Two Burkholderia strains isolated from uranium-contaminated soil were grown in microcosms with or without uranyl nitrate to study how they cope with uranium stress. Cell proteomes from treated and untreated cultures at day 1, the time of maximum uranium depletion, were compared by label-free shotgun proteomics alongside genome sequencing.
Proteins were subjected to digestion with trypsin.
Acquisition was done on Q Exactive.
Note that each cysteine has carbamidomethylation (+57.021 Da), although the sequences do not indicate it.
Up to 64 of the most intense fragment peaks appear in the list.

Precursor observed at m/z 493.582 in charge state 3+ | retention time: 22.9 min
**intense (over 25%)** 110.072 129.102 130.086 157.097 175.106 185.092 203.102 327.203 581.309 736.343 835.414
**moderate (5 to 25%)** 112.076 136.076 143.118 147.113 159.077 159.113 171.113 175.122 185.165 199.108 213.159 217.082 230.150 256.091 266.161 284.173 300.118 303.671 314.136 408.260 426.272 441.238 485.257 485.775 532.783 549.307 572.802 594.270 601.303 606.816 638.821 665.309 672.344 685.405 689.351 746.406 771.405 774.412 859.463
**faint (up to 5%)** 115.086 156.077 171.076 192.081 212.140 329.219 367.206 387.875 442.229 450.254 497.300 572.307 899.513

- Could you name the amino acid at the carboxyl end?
  Lysine, K.

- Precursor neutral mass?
  The m/z less the proton mass (1.00728), all multiplied by 3, is 1477.724 Da.

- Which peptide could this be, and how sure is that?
  - TTDPTKVAAYM(ox)HK [very strong, 99%]

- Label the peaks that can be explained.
  - Imm-H, 110.072
- y1-H2O, 129.102
- y1-NH3, 130.086
- Imm-Y, 136.076
- int. VA-CO, 143.118
- y1, 147.113
- int. VA, 171.113
- a2, 175.106
- b2-H2O, 185.092
- int. PT, 199.108
- b2, 203.102
- int. TK-H2O, 212.140
- int. TD, 217.082
- int. TK, 230.150
- y2-H2O, 266.161
- y2, 284.173
- b3-H2O, 300.118
- int. TDP, 314.136
- int. PTK, 327.203
- int. TKV, 329.219
- y3-CH4SO, 367.206
- y10 3+, 387.875
- int. PTKV, 426.272
- int. DPTK, 442.229
- y9 2+, 532.783
- y10-CH4SO 2+, 549.307
- y10-H2O 2+, 572.307
- y10-NH3 2+, 572.802
- y10 2+, 581.309
- y4, 594.270
- y11 2+, 638.821
- y5, 665.309
- y6-CH4SO, 672.344
- y12 2+, 689.351
- y6, 736.343
- y7, 835.414
- y8-CH4SO, 899.513